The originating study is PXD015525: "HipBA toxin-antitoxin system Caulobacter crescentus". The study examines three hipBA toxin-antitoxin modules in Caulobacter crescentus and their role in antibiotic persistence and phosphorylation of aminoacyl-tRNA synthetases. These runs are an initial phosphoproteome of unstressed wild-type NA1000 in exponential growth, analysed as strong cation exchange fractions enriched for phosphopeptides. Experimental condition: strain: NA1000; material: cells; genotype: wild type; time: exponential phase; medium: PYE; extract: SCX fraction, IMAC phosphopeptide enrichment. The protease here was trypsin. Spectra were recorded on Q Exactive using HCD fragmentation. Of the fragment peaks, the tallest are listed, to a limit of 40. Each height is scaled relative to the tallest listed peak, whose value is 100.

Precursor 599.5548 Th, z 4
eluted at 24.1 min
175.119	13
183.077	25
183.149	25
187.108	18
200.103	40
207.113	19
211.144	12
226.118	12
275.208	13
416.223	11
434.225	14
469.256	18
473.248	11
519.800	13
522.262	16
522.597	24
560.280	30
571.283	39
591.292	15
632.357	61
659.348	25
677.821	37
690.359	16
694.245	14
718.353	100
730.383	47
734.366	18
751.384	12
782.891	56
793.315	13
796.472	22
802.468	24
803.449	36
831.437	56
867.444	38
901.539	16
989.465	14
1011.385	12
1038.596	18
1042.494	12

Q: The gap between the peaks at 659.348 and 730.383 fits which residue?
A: Here the gap is 71.035, a match for alanine (A) with its residue mass of 71.037.

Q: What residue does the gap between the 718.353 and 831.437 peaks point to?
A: Taking the difference yields 113.084, in agreement with leucine or isoleucine (L/I), residue mass 113.084.

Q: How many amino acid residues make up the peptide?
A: 23 amino acid residues.

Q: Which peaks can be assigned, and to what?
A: y1 at 175.119; int(LP-CO) at 183.149; int(VS) at 187.108; y4-NH3++ at 200.103; int(LP) at 211.144; y4 at 416.223; y9++ at 434.225; y5 at 473.248; y16+++ at 522.262; y16+++ isotope at 522.597; y6 at 560.280; b5 at 571.283; y7 at 659.348; y14++ at 677.821; a6 at 690.359; b6 at 718.353; y8 at 730.383; y15++ at 734.366; y16++ at 782.891; b7 at 831.437; y9 at 867.444

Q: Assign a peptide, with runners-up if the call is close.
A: SRTPEFLPLSDDAVHAVSGPSGR 0.99

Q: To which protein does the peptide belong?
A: PhoH-like protein (phoH, A0A0H3C556), residues 2 to 24.

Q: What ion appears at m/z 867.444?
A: The m/z 867.444 peak is y9, meaning the last 9 residues (HAVSGPSGR), charge 1+.

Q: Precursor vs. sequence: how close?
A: Theoretical m/z = 599.5555, thus error = -1.1 ppm.